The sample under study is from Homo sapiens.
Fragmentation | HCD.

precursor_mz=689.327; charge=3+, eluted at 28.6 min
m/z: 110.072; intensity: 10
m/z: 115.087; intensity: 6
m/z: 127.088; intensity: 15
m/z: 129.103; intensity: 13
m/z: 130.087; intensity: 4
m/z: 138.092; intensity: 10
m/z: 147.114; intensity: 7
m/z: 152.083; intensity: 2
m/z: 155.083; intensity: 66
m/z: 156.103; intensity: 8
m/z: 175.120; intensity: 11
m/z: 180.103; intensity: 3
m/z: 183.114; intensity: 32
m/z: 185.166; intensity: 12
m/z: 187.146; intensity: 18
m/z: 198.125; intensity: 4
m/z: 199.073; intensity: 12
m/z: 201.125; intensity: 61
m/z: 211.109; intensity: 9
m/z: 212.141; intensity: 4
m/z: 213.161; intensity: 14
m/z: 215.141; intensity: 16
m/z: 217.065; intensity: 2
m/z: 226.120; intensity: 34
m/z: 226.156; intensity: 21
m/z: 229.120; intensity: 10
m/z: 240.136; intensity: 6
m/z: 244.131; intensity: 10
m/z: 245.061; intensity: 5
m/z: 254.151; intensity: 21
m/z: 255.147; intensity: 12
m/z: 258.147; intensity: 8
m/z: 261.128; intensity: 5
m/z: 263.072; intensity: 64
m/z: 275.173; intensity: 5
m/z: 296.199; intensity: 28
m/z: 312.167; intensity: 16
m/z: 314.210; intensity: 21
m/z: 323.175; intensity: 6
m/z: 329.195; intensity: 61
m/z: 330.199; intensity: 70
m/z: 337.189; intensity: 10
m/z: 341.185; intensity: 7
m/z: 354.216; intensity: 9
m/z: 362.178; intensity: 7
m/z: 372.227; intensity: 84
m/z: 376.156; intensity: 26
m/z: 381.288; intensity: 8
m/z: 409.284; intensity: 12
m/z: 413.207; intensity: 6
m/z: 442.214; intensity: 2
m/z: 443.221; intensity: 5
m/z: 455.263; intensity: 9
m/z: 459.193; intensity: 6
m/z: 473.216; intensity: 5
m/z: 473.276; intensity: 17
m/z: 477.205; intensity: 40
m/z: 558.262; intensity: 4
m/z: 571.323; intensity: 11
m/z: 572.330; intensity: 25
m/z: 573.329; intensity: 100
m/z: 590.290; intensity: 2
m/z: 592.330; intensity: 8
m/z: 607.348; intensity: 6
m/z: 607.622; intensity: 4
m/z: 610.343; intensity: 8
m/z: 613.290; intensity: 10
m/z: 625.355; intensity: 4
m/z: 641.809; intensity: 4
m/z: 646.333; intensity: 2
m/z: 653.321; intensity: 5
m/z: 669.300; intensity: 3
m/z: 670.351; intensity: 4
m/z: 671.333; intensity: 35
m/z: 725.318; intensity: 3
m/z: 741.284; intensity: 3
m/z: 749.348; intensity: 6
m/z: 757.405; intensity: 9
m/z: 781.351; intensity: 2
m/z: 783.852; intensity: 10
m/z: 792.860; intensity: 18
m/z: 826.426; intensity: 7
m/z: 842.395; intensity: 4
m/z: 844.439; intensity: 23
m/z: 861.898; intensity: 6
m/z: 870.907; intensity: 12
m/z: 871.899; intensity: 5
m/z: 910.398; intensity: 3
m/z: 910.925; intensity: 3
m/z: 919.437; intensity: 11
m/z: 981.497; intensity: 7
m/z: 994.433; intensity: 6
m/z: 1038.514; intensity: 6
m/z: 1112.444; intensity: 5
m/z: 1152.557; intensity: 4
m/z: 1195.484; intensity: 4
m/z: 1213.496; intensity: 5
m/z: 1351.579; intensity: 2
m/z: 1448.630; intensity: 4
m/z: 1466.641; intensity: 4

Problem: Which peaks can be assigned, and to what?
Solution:
mz,ion
110.072,Imm-H
129.103,y1-H2O
130.087,y1-NH3
138.092,y2(2+)
147.114,y1
201.125,a2
211.109,b2-H2O
226.120,int(GVS-H2O)
229.120,b2
244.131,int(GVS)
254.151,int(VPG)
258.147,y2-NH3
275.173,y2
341.185,int(PGVS)
354.216,y3-H2O
372.227,y3
455.263,y4-H2O
473.216,int(SFHT)
473.276,y4
592.330,y5-H2O
613.290,y17(3+)
749.348,y13(2+)
757.405,y6
783.852,y14-H2O(2+)
792.860,y14(2+)
826.426,y7-H2O
842.395,y15(2+)
844.439,y7
861.898,y16-H2O(2+)
870.907,y16(2+)
910.925,y17-NH3(2+)
919.437,y17(2+)
981.497,y8
1038.514,y9
1152.557,y10

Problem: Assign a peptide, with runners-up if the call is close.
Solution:
- EVPGVSSEENGHSFHTPQK - 99%